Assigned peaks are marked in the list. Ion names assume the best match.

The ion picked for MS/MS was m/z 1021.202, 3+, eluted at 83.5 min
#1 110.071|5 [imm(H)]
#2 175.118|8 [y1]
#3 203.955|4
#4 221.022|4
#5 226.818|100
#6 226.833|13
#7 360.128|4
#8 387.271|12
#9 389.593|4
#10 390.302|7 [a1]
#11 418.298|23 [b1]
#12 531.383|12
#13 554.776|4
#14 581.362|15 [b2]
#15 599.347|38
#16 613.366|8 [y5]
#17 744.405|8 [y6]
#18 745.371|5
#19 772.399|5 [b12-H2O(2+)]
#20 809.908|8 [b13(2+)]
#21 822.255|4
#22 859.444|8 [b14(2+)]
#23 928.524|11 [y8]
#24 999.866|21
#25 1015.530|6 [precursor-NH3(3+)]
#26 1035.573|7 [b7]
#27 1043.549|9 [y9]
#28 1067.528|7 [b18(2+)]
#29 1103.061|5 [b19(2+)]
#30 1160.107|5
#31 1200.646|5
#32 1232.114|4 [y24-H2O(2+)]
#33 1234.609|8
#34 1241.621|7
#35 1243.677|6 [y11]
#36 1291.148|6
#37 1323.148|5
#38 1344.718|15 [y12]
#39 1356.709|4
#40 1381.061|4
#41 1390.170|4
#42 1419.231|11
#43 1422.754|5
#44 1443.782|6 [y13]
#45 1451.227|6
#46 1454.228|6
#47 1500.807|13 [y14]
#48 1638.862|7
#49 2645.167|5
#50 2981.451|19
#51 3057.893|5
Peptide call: [+304.2071]-LYPANATTNSSHGVTSIDAIMPVLER
Probability correct: 0.99
Explained intensity: 35%
Cleavages seen: 13 of 25
Measured neutral mass: 3060.584 Da
Order not fixed by the main ion series: P3-T7, T8-H12, S16-I17, P22-E25

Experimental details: Proteolysis: trypsin. What were the spectra measured on? Orbitrap Fusion Lumos.